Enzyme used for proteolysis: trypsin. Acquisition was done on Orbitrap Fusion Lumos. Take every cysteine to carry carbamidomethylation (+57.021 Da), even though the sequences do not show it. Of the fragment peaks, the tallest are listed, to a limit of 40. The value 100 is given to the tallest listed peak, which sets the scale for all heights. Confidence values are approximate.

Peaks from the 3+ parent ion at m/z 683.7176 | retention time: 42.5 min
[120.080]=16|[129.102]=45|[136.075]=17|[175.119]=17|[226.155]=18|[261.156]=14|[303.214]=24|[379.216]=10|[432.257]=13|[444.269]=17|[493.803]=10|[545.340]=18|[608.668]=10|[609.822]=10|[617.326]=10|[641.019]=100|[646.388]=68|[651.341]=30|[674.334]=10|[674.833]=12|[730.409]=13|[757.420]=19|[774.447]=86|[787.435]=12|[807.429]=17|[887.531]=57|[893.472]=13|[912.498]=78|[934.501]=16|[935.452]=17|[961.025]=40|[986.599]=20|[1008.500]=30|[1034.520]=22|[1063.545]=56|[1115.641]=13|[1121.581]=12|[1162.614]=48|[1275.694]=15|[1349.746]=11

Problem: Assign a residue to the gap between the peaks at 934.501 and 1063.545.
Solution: The gap is 129.044, which matches glutamate (E), residue mass 129.043.

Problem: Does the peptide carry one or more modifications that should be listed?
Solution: No reportable modification.

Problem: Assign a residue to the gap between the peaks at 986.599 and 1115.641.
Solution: The residue matching the gap of 129.042 is glutamate (E), residue mass 129.043.

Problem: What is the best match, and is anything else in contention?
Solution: KPPITYSFEVLQTIEKR
Reliability: confident, 99%
Also possible: none

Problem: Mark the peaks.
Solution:
ion	m/z
immonium F	120.080
immonium Y	136.075
y1	175.119
b2	226.155
y2	303.214
y6-NH3^2+	379.216
y3	432.257
y7^2+	444.269
y8^2+	493.803
y4	545.340
y15^3+	608.668
y16^3+	641.019
y5	646.388
y6-NH3	757.420
y6	774.447
b7	787.435
y13^2+	807.429
y7	887.531
y15^2+	912.498
b8	934.501
y16^2+	961.025
y8	986.599
b9	1063.545
y9	1115.641
b10	1162.614
b11	1275.694
y11	1349.746
Likely interfering peptide: M(ox)PLDYLENINK, charge 2, m/z 683.34; its peaks: y2 261.156, y5 617.326, y6 730.409, y7 893.472, y8 1008.500, y9 1121.581